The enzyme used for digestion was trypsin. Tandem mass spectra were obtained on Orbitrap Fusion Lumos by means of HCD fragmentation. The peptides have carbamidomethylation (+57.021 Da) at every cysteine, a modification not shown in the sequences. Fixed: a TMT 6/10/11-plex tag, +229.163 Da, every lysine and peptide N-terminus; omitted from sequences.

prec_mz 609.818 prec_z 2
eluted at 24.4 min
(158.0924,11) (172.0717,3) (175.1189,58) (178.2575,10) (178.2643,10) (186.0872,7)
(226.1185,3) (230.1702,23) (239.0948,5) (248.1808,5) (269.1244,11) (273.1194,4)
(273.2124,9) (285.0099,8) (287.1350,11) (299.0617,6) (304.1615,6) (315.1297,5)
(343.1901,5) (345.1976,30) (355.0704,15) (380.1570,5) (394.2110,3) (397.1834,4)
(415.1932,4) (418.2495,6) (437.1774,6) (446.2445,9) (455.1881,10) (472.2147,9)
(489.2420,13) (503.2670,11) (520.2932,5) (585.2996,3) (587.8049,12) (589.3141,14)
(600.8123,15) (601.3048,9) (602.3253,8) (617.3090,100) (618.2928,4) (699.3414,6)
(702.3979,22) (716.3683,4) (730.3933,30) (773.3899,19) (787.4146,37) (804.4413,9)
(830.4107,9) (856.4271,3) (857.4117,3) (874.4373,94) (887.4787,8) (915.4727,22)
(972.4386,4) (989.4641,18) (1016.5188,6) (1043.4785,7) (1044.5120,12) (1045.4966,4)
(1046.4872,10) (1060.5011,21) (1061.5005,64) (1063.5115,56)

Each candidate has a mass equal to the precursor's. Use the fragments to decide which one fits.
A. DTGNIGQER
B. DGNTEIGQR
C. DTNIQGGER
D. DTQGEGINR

It is A, DTGNIGQER. Counting the matched b and y ions gives 15 for A, 6 for B, 8 for C and 6 for D.

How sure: very strong
Peak annotations:
158.0924 → y1-17
172.0717 → GN internal
175.1189 → y1
186.0872 → GQ internal
230.1702 → cleaved tag
273.1194 → TGN internal
287.1350 → y2-17
304.1615 → y2
315.1297 → GQE internal
345.1976 → b1
415.1932 → y3-17
418.2495 → a2
446.2445 → b2
472.2147 → y4-17
489.2420 → y4
503.2670 → b3
585.2996 → y5-17
589.3141 → a4
600.8123 → p-18^2
601.3048 → p-17^2
602.3253 → y5
617.3090 → b4
699.3414 → y6-17
702.3979 → a5
716.3683 → y6
730.3933 → b5
773.3899 → y7
787.4146 → b6
856.4271 → y8-18
857.4117 → y8-17
874.4373 → y8
887.4787 → a7
915.4727 → b7
1016.5188 → a8
1044.5120 → b8